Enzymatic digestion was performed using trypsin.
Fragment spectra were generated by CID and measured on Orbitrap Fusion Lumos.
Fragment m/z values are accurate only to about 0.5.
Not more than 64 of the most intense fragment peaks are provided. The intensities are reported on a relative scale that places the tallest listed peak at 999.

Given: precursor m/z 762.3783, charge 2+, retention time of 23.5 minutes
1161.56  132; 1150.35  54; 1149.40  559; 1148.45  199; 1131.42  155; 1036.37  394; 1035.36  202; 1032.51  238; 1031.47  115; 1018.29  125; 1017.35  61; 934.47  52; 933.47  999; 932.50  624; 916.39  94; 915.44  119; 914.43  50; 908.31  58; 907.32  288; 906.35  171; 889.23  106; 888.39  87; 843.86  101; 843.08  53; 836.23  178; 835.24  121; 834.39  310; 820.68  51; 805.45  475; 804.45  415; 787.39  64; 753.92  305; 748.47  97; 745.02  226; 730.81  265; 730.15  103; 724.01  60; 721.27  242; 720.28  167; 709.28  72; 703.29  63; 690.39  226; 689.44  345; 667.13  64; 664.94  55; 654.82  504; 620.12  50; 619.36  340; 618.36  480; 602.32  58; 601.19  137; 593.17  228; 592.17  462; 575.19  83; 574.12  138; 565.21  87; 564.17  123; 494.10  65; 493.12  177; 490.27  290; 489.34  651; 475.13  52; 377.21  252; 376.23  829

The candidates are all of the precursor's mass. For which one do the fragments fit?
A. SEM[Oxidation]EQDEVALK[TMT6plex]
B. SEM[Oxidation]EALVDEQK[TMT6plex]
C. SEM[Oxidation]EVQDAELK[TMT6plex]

Candidate C. Matches among the b and y ions: 7 for A, 7 for B and 15 for C.

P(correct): 99%
Annotated peaks: 376.23 = y1, 377.21 = y1 isotope, 475.13 = b4-H2O, 489.34 = y2, 490.27 = y2 isotope, 493.12 = b4, 494.10 = b4 isotope, 564.17 = a5, 574.12 = b5-H2O, 592.17 = b5, 593.17 = b5 isotope, 618.36 = y3, 654.82 = y9^2, 689.44 = y4, 703.29 = b6-NH3, 720.28 = b6, 787.39 = y5-NH3, 804.45 = y5, 888.39 = b8-H2O, 889.23 = b8-NH3, 906.35 = b8, 914.43 = y6-H2O, 915.44 = y6-NH3, 932.50 = y6, 1017.35 = b9-H2O, 1018.29 = b9-NH3, 1031.47 = y7, 1035.36 = b9, 1131.42 = b10-NH3, 1148.45 = b10